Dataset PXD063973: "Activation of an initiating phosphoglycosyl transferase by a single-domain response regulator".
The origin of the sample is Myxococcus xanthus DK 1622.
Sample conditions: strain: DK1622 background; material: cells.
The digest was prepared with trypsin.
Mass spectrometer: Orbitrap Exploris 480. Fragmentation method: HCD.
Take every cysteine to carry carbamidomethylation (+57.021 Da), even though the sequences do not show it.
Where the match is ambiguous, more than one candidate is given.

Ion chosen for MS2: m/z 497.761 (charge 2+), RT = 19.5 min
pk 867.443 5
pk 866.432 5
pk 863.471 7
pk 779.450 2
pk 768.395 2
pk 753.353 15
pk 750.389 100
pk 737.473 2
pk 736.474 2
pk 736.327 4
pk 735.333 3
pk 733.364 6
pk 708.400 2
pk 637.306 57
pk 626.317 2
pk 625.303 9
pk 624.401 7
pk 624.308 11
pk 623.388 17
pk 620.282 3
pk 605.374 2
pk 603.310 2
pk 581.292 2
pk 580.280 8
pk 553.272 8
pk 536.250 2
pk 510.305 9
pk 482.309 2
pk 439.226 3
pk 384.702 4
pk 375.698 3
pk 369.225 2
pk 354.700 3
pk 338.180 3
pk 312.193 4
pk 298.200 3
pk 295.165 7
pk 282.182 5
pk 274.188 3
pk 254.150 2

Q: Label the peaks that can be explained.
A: 580.280 = y5 | 637.306 = y6 +G | 750.389 = y7 +L | 375.698 = y7++ | 863.471 = y8 +I | 620.282 = y6-NH3 | 733.364 = y7-NH3

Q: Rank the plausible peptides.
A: MILGGNYAR, 0.99
Probable co-eluting peptide: AGKGPVLLEANTYR/3 at m/z 496.94, with 338.180 = y2 | 510.305 = b6 | 553.272 = y4 | 623.388 = b7 | 624.308 = y5 | 736.474 = b8 | 753.353 = y6 | 866.432 = y7